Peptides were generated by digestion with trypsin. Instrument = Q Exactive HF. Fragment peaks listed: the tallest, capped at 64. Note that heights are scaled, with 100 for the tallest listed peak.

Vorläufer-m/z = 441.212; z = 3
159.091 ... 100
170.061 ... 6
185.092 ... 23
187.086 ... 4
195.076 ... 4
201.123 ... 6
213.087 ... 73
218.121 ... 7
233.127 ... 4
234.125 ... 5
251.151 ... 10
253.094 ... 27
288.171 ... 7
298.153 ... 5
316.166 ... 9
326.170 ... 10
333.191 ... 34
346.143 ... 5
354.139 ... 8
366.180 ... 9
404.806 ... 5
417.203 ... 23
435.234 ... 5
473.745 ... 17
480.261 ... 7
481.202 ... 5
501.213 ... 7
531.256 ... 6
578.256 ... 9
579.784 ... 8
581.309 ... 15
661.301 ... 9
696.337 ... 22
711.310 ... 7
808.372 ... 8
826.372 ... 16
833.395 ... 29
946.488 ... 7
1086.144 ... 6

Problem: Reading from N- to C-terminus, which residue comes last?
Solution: The residue is lysine (K).

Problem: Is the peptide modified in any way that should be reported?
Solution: None.

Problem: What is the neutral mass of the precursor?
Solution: Computed: 1320.614 Da. Method: (m/z − 1.00728) × 3.

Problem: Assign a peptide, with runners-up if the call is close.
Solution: {"YPDLHDTFWK": "confident, 99%"}

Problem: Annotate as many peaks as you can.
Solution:
333.191 y2
480.261 y3
581.309 y4
696.337 y5
833.395 y6
417.203 y6++
946.488 y7
473.745 y7++
531.256 y8++
579.784 y9++
316.166 y2-NH3
233.127 a2
185.092 internal PD-CO
213.087 internal PD
251.151 internal LH
253.094 internal HD
326.170 internal PDL
354.139 internal HDT
366.180 internal DLH
481.202 internal DLHD
501.213 internal HDTF
578.256 internal PDLHD
159.091 immonium W

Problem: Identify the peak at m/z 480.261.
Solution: Ion y3 is the peak at m/z 480.261: the last 3 residues (FWK), charge 1+.

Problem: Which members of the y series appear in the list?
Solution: y2, y3, y4, y5, y6, y7, y8 and y9.

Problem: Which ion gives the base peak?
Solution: Peak m/z 159.091 -> immonium W: the immonium ion of tryptophan.

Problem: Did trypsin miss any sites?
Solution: There are none.